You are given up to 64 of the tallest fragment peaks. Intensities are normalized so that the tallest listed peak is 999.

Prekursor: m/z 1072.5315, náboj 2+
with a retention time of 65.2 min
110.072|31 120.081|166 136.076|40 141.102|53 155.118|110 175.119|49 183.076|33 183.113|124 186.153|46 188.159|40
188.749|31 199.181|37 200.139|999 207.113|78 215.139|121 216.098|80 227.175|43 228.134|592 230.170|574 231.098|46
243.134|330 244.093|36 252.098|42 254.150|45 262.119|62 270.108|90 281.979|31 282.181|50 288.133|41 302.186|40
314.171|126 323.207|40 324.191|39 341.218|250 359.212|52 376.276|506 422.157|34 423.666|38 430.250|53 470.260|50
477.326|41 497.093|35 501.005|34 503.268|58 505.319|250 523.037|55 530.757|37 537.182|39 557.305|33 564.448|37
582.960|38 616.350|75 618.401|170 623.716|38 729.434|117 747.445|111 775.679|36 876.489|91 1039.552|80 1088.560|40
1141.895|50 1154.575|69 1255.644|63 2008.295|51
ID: NILEASFNTDYEEIEK[TMT6plex] (99%)
Molecular formula: C92[13C]4H147N20[15N]O34; Calculated mass: 2143.0524 Da; Error: -1.8 ppm; Explained intensity: 73%; Precursor neutral mass: 2143.048 Da; Order not fixed by the main ion series: N1-I2, A5-T9
Peak labels:
- imm(F), 120.081
- imm(Y), 136.076
- IL-CO internal, 199.181
- a2, 200.139
- LE-CO internal, 215.139
- NT internal, 216.098
- IL internal, 227.175
- b2, 228.134
- tag ion, 230.170
- LE internal, 243.134
- FN internal, 262.119
- LEA internal, 314.171
- b3-H2O, 323.207
- b3-NH3, 324.191
- b3, 341.218
- y1, 376.276
- YEE internal, 422.157
- b4, 470.260
- y2, 505.319
- DYEE internal, 537.182
- y3, 618.401
- y4-H2O, 729.434
- y4, 747.445
- y5, 876.489
- y6, 1039.552
- y7, 1154.575

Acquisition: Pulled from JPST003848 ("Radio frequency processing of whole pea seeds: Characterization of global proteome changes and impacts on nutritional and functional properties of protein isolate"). Material from Lathyrus oleraceus subsp. oleraceus was analysed. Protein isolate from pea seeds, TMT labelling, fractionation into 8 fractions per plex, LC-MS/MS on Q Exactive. Recorded for this sample: material: seed protein isolate. Proteins were cut into peptides with trypsin. Fragmentation: HCD; instrument: Q Exactive.